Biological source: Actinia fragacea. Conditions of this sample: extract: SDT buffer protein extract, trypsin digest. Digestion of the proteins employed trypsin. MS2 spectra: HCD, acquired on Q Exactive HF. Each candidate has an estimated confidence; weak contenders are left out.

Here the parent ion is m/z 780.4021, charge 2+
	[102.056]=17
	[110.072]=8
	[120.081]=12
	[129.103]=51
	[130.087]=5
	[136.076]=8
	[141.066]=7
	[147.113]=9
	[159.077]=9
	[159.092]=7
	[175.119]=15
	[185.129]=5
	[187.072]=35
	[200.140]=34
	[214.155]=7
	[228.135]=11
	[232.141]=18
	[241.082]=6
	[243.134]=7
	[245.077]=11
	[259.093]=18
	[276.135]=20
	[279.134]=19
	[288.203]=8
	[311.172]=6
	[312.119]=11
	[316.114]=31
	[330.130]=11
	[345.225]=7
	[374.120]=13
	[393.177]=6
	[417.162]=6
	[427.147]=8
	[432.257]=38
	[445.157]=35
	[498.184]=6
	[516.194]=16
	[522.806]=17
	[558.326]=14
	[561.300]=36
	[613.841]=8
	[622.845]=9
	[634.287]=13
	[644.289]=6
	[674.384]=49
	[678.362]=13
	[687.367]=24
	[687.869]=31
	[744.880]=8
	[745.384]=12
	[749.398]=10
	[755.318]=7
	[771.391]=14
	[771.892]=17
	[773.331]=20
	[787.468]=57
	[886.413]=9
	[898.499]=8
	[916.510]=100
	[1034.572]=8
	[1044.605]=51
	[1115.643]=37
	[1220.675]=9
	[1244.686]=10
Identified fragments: no assignments
Sequence: unidentified
Measured neutral mass: 1558.790 Da